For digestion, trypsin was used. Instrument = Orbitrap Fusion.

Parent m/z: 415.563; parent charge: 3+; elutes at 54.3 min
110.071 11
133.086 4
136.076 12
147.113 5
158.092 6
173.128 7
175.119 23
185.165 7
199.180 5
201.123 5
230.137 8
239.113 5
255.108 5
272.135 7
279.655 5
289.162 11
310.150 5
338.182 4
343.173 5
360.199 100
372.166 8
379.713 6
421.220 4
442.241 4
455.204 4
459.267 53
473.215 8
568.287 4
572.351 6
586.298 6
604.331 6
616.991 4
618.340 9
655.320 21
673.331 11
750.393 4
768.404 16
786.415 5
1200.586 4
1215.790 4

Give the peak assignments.
- 175.119: y1
- 289.162: y2
- 360.199: y3
- 459.267: y4
- 230.137: y4(2+)
- 572.351: y5
- 372.166: b3
- 473.215: b4
- 586.298: b5
- 673.331: b6
- 786.415: b7
- 158.092: y1-NH3
- 272.135: y2-NH3
- 343.173: y3-NH3
- 442.241: y4-NH3
- 455.204: b4-H2O
- 568.287: b5-H2O
- 655.320: b6-H2O
- 768.404: b7-H2O
- 173.128: internal-LS-CO
- 201.123: internal-LS
- 239.113: internal-HT
- 310.150: internal-AHT
- 110.071: imm(H)
- 136.076: imm(Y)

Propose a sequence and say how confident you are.
YAHTLSLVANR
ID confidence: secure

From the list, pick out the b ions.
b3, b4, b5, b6 and b7.

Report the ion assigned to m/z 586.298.
The peak at m/z 586.298 is the ion b5, which here means the first 5 residues (YAHTL), charge 1+.